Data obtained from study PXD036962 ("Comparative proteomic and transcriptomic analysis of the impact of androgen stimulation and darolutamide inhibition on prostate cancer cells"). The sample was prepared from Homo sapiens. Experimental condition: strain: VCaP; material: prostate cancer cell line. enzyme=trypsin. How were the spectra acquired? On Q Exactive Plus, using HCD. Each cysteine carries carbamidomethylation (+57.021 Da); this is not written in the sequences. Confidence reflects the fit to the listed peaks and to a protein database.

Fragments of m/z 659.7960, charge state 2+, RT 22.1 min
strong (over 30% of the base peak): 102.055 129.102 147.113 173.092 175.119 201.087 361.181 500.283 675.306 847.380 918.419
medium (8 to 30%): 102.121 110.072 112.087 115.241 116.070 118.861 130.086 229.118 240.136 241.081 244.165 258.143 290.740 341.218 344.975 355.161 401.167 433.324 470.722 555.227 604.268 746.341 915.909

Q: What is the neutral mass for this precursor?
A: With 1.00728 as the proton mass, (m/z − 1.00728) × 2 = 1317.577 Da.

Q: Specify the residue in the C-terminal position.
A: Arginine, symbol R.

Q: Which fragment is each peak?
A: y(1) at 175.119, y(3) at 361.181, y(6) at 604.268, y(7) at 675.306, y(8) at 746.341, y(9) at 847.380, y(10) at 918.419, b(2) at 201.087, b(4) at 401.167, a(2) at 173.092, immonium E at 102.055, immonium R-NH3 at 112.087

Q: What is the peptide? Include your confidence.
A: AEEAATAAGADGER 99%